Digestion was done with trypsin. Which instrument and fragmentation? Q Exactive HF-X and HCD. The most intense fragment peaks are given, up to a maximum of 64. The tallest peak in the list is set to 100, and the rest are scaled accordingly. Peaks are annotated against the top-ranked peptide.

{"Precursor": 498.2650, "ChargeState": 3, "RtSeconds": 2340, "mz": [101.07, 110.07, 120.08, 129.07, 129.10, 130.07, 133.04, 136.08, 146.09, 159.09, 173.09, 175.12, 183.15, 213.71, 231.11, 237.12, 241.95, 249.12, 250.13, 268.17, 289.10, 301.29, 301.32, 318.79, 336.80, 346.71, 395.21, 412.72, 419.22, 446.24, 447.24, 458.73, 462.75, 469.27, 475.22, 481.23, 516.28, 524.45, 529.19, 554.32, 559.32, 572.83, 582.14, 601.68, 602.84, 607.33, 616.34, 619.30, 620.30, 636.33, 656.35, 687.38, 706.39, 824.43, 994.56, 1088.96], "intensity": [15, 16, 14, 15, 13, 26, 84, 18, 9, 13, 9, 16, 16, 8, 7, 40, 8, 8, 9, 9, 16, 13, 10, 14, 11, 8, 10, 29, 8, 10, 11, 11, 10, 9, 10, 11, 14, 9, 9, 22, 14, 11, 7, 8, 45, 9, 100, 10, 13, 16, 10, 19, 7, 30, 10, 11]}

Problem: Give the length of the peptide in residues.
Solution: 14 amino acid residues.

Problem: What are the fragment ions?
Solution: 133.04 -> C(cam) immonium, 602.84 -> y11^2+, 824.43 -> y7, 412.72 -> y7^2+, 554.32 -> y10^2+, 687.38 -> y6, 110.07 -> H immonium, 289.10 -> b3, 175.12 -> y1, 101.07 -> a2, 129.07 -> b2, 559.32 -> y5, 458.73 -> b9-H2O^2+, 481.23 -> b5-H2O, 994.56 -> y9, 446.24 -> y4, 469.27 -> y8^2+, 268.17 -> int PLG

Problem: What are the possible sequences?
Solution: {"GAC(cam)PLGLHQLSSPR": "99%"}

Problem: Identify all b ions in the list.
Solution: b2 and b3.

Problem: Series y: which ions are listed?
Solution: y1, y4, y5, y6, y7, y8, y9, y10 and y11.